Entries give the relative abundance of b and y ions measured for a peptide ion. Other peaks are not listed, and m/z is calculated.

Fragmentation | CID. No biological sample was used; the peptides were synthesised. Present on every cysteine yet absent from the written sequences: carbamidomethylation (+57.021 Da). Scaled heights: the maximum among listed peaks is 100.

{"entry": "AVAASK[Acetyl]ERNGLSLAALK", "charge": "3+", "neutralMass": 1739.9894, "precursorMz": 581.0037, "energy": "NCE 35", "peak_list": {"171.113": [3, "b2"], "242.150": [4, "b3"], "260.197": [1, "y2"], "313.187": [3, "b4"], "400.219": [1, "b5"], "402.271": [1, "y4"], "428.238": [6, "b8 2+"], "485.259": [4, "b9 2+"], "513.770": [3, "b10 2+"], "515.355": [2, "y5"], "521.822": [3, "y10 2+"], "570.325": [10, "b6"], "602.387": [8, "y6"], "613.828": [2, "b12 2+"], "671.396": [6, "y12 2+"], "699.367": [1, "b7"], "705.889": [2, "b14 2+"], "715.471": [26, "y7"], "741.407": [6, "b15 2+"], "750.431": [20, "y14 2+"], "772.493": [3, "y8"], "785.949": [100, "y15 2+"], "797.949": [4, "b16 2+"], "886.536": [5, "y9"]}}

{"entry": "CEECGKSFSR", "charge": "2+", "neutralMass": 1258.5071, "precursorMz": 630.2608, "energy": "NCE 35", "peak_list": {"262.151": [19, "y2"], "290.081": [28, "b2"], "409.219": [31, "y3"], "419.123": [38, "b3"], "421.203": [12, "y7 2+"], "485.724": [31, "y8 2+"], "496.251": [100, "y4"], "543.205": [6, "b9 2+"], "550.245": [12, "y9 2+"], "579.154": [19, "b4"], "624.346": [19, "y5"], "681.368": [62, "y6"], "764.270": [9, "b6"], "841.398": [69, "y7"], "851.302": [9, "b7"], "970.441": [75, "y8"], "998.371": [6, "b8"], "1085.403": [9, "b9"]}}

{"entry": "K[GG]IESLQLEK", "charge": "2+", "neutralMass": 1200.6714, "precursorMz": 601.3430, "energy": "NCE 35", "peak_list": {"276.155": [4, "y2"], "356.229": [20, "b2"], "389.239": [10, "y3"], "485.272": [13, "b3"], "517.298": [9, "y4"], "572.304": [3, "b4"], "630.382": [7, "y5"], "685.388": [7, "b5"], "717.414": [30, "y6"], "813.446": [9, "b6"], "846.457": [100, "y7"], "926.531": [8, "b7"], "959.541": [7, "y8"], "1055.573": [11, "b8"]}}

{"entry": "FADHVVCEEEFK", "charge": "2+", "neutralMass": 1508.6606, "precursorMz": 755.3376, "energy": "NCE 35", "peak_list": {"294.181": [12, "y2"], "334.140": [2, "b3"], "423.224": [7, "y3"], "471.199": [13, "b4"], "544.229": [2, "b9 2+"], "552.266": [13, "y4"], "570.267": [48, "b5"], "588.771": [40, "y9 2+"], "608.751": [1, "b10 2+"], "646.285": [28, "y10 2+"], "669.336": [23, "b6"], "681.309": [12, "y5"], "682.285": [6, "b11 2+"], "829.366": [5, "b7"], "841.340": [34, "y6"], "940.408": [100, "y7"], "958.409": [9, "b8"], "1039.476": [42, "y8"], "1087.451": [11, "b9"], "1176.535": [5, "y9"], "1216.494": [29, "b10"], "1291.562": [3, "y10"], "1363.562": [11, "b11"]}}

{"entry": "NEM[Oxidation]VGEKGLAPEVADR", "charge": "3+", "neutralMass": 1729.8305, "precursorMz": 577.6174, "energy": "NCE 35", "peak_list": {"175.119": [3, "y1"], "290.146": [2, "y2"], "343.677": [100, "y6 2+"], "361.183": [7, "y3"], "379.196": [18, "y7 2+"], "402.681": [1, "b7 2+"], "431.192": [1, "b8 2+"], "435.738": [2, "y8 2+"], "460.251": [21, "y4"], "464.248": [8, "y9 2+"], "487.734": [5, "b9 2+"], "490.197": [2, "b4"], "523.253": [16, "b10 2+"], "528.296": [5, "y10 2+"], "547.218": [4, "b5"], "571.779": [5, "b11 2+"], "589.294": [10, "y5"], "636.300": [4, "b12 2+"], "676.261": [2, "b6"], "685.835": [5, "b13 2+"], "686.347": [96, "y6"], "721.353": [1, "b14 2+"], "744.380": [4, "y14 2+"], "757.384": [17, "y7"], "778.867": [2, "b15 2+"], "808.901": [3, "y15 2+"], "870.468": [2, "y8"], "927.489": [1, "y9"], "974.461": [3, "b9"], "1045.498": [11, "b10"]}}

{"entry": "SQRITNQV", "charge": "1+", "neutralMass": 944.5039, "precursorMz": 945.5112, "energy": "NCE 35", "peak_list": {"360.188": [6, "y3"], "372.199": [52, "b3"], "461.235": [8, "y4"], "485.283": [22, "b4"], "574.320": [8, "y5"], "586.331": [17, "b5"], "700.374": [78, "b6"], "730.421": [39, "y6"], "828.432": [100, "b7"], "858.479": [15, "y7"]}}